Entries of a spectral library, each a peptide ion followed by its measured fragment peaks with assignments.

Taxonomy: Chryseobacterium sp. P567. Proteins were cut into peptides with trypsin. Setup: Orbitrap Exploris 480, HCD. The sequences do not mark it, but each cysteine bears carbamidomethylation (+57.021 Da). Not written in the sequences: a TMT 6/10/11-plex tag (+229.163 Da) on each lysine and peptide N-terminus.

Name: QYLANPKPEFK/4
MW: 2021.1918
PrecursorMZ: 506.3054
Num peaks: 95
120.080 2 imm(F)
125.071 1
136.076 20 imm(Y)
139.086 2
141.066 2
157.125 2
167.081 2
169.061 2
173.149 2
175.156 2
186.087 9 AN internal
188.160 2
195.076 7
199.108 9 PE-CO internal
202.077 21
212.103 4 NP internal
214.165 2
227.103 7 PE internal
229.166 1
230.155 2
230.170 88 intact tag
238.639 2
247.152 6
254.160 12
255.665 3
261.150 2
268.157 11
276.670 11
285.184 2
303.694 3
313.244 7
317.692 5 y_3-H2O++
330.233 6 a_1
330.270 8
358.229 42 b_1
358.258 1
359.212 3
366.218 5 y_4-H2O++
375.223 15 y_4++
376.275 18 y_1
385.256 1
386.260 50
410.255 1
419.584 3
427.323 6 PK-CO internal
455.317 20 PK internal
478.286 2
493.296 9 a_2
520.288 2
521.291 100 b_2
523.343 34 y_2
525.370 2
551.349 2
552.332 5
553.851 7 y_5++
569.360 10 NPK internal
580.329 9
592.315 1
593.373 2 y_6-H2O++
595.322 1
602.378 50 y_6++
606.381 7 a_3
612.403 1
615.376 1
623.389 7
628.874 2 b_7-NH3++
633.378 2
634.375 62 b_3
637.386 12 b_7++
640.399 5 ANPK internal
650.892 1 y_7-NH3++
651.395 2
652.386 17 y_3
659.400 7 y_7++
664.884 8
677.418 3 a_4
681.412 2 PKPE internal
686.406 1 y_8-NH3++
686.904 1 y_8-NH3++ 13C
694.919 4 y_8++
695.420 4 y_8++ 13C
705.413 40 b_4
713.415 4
722.439 7
731.427 2 y_4-H2O
748.433 2
749.438 90 y_4
774.438 1
791.461 3 a_5
819.454 20 b_5
933.536 2
1045.620 2
1046.625 4
1049.635 4
1164.451 1
Match probability: 99%

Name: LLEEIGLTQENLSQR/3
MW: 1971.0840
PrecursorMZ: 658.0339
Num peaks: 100
110.071 5
119.081 4
120.081 5
136.076 13
141.066 4
143.118 6
145.060 4
155.081 14
158.092 4 y_1-NH3
159.076 6
162.091 4
171.113 5
173.129 8
175.119 28 y_1
183.076 6
199.180 3
200.103 7
201.123 8
202.078 15
219.113 10
229.130 4
230.114 5
230.170 8 intact tag
240.170 4
242.150 7
246.109 5
246.156 6
247.108 17
252.098 5
254.150 7
268.166 10
269.124 10
272.161 3
287.135 4
323.663 24
330.144 5
339.203 12
343.255 6 b_1
348.156 11
349.222 18
359.182 12
359.240 6
361.151 7
376.276 4
382.209 3
385.179 3
387.166 29
390.210 10 y_3
390.739 5
393.693 27
400.219 4
402.698 6
405.177 68
419.251 4
424.291 3
430.277 17
447.756 4
450.235 4
452.288 5
456.338 5 b_2
472.254 6
490.266 21
500.250 6
503.295 5 y_4
518.261 44
535.286 12
543.361 11
585.381 12 b_3
600.382 27
617.336 12 y_5
628.309 10
646.319 38
680.409 7
686.428 7 a_4
697.435 100
699.346 5
714.423 41 b_4
717.356 30
746.378 19 y_6
768.364 6
771.435 3
776.397 4
786.377 38
798.483 11
804.388 9
827.506 12 b_5
837.493 13
855.503 45
857.413 6 y_7-NH3
874.436 12 y_7
884.528 38 b_6
898.511 3
899.456 6
924.525 30
942.536 73
975.486 14 y_8
997.613 4 b_7
1037.608 13
1055.619 27
1145.584 5 y_10
Match probability: 99%